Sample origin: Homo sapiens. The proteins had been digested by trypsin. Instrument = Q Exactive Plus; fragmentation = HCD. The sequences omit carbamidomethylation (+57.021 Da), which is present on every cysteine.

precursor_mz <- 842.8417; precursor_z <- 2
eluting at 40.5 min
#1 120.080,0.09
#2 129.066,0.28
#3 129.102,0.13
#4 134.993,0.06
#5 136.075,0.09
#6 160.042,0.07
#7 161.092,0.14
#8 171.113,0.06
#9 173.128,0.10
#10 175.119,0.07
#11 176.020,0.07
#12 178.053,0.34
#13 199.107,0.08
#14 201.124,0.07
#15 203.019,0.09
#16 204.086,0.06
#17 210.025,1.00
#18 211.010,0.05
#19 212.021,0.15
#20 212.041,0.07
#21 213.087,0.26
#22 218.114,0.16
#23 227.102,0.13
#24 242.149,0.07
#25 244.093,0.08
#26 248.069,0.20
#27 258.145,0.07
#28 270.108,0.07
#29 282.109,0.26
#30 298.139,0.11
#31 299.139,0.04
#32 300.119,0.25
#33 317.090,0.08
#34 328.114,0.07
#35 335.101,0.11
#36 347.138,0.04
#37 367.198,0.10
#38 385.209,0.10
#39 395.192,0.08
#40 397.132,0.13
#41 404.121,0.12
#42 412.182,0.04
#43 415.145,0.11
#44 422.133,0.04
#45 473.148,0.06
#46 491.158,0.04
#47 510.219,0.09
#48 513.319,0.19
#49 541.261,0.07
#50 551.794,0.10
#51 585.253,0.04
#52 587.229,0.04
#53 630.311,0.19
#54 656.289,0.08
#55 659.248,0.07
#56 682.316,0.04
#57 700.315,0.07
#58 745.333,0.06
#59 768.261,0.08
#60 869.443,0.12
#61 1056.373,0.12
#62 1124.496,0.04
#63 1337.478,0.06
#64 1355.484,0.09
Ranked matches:
1) SCSSSCVATDPDSIGAA | 0.99
PTMs: only the fixed ones
Elemental formula: C64H105N19O30S2
Precursor error: -1.6 ppm
Bonds covered: 8 of 16
Annotated peaks:
#1 120.080,0.09 (?)
#2 129.066,0.28 (?)
#3 129.102,0.13 (?)
#4 134.993,0.06 (?)
#5 136.075,0.09 (?)
#6 160.042,0.07 (?)
#7 161.092,0.14 (y2)
#8 171.113,0.06 (?)
#9 173.128,0.10 (?)
#10 175.119,0.07 (?)
#11 176.020,0.07 (?)
#12 178.053,0.34 (?)
#13 199.107,0.08 (?)
#14 201.124,0.07 (?)
#15 203.019,0.09 (?)
#16 204.086,0.06 (?)
#17 210.025,1.00 (?)
#18 211.010,0.05 (?)
#19 212.021,0.15 (?)
#20 212.041,0.07 (?)
#21 213.087,0.26 (?)
#22 218.114,0.16 (y3)
#23 227.102,0.13 (?)
#24 242.149,0.07 (?)
#25 244.093,0.08 (?)
#26 248.069,0.20 (b2)
#27 258.145,0.07 (?)
#28 270.108,0.07 (?)
#29 282.109,0.26 (?)
#30 298.139,0.11 (?)
#31 299.139,0.04 (?)
#32 300.119,0.25 (?)
#33 317.090,0.08 (b3-H2O)
#34 328.114,0.07 (?)
#35 335.101,0.11 (b3)
#36 347.138,0.04 (?)
#37 367.198,0.10 (?)
#38 385.209,0.10 (?)
#39 395.192,0.08 (?)
#40 397.132,0.13 (?)
#41 404.121,0.12 (b4-H2O)
#42 412.182,0.04 (?)
#43 415.145,0.11 (?)
#44 422.133,0.04 (b4)
#45 473.148,0.06 (?)
#46 491.158,0.04 (b5-H2O)
#47 510.219,0.09 (?)
#48 513.319,0.19 (?)
#49 541.261,0.07 (?)
#50 551.794,0.10 (?)
#51 585.253,0.04 (?)
#52 587.229,0.04 (?)
#53 630.311,0.19 (y7)
#54 656.289,0.08 (?)
#55 659.248,0.07 (?)
#56 682.316,0.04 (?)
#57 700.315,0.07 (?)
#58 745.333,0.06 (y8)
#59 768.261,0.08 (b7)
#60 869.443,0.12 (?)
#61 1056.373,0.12 (?)
#62 1124.496,0.04 (?)
#63 1337.478,0.06 (?)
#64 1355.484,0.09 (?)